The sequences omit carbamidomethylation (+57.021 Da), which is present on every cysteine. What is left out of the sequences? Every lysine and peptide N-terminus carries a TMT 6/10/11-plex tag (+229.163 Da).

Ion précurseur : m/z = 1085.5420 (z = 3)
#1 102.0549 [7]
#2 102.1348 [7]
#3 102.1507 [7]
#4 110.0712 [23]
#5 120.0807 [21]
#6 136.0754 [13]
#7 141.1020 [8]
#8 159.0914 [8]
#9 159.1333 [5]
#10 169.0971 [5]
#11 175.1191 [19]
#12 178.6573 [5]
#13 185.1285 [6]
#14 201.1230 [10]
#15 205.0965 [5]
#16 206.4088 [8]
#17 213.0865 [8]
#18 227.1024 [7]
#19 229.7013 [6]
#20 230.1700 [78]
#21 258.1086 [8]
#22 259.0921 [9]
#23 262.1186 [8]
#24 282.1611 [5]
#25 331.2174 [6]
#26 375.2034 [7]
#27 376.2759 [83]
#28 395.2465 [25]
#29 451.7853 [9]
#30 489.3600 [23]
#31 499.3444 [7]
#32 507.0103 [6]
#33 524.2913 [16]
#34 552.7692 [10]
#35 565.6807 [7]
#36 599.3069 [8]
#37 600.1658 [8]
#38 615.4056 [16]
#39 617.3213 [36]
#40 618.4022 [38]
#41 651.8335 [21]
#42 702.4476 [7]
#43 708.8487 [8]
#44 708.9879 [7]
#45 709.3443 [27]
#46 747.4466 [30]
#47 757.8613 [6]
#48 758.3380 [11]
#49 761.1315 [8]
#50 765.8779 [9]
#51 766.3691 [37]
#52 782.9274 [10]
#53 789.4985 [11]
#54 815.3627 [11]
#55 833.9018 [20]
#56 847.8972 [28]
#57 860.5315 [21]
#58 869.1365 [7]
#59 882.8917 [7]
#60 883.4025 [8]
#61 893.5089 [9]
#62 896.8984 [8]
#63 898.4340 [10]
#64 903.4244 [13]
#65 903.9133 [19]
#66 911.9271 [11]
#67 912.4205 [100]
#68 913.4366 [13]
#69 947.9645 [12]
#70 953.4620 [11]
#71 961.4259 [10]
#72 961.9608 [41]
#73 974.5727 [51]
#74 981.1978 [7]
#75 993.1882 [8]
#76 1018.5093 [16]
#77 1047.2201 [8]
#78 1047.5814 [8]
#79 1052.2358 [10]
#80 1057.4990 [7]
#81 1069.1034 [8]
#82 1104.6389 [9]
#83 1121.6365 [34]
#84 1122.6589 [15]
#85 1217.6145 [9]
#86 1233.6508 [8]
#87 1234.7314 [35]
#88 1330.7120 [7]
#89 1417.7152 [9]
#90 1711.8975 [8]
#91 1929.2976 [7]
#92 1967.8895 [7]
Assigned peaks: 376.28 (y1), 489.36 (y2), 618.40 (y3), 747.45 (y4), 860.53 (y5), 974.57 (y6), 1121.64 (y7), 1234.73 (y8), 789.50 (b3), 395.25 (b3(2+)), 1047.58 (b5), 524.29 (b5(2+)), 1233.65 (b7), 617.32 (b7(2+)), 758.34 (b9(2+)), 815.36 (b10(2+)), 896.90 (b11(2+)), 961.43 (b12(2+)), 651.83 (b8-H3PO4(2+)), 709.34 (b9-H3PO4(2+)), 766.37 (b10-H3PO4(2+)), 847.90 (b11-H3PO4(2+)), 912.42 (b12-H3PO4(2+)), 961.96 (b13-H3PO4(2+)), 1018.51 (b14-H3PO4(2+)), 259.09 (EE internal), 262.12 (FN internal), 375.20 (LFN internal), 102.05 (E immonium), 120.08 (F immonium), 136.08 (Y immonium), 230.17 (cleaved tag)
Candidate: SKDEEADS(+79.97)DNYEVLFNLEELK
Estimated probability: 0.99
Mods: phosphorylation on S8; Chemical formula: C131[13C]12H224N28[15N]3O52P; Matched intensity: 62%; Bond coverage: 15 of 20; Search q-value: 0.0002; Source protein: Prolyl endopeptidase-like (Prepl, Q5HZA6); Residues: 131-151; Order not shown by the fragments: S1-D3, A6-D7, S8-D9

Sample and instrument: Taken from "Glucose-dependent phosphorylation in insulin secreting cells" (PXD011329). organism=Rattus norvegicus. Experimental condition: strain: INS-1E; material: cell lysate; medium: Krebs-Ringer bicarbonate HEPES buffer; extract: TiO2 phosphopeptide-enriched; multiplexed conditions: high glucose 16.7 mM and low glucose 2.5 mM at 5, 30 and 60 min. The protease here was trypsin. These spectra were measured on LTQ Orbitrap Elite.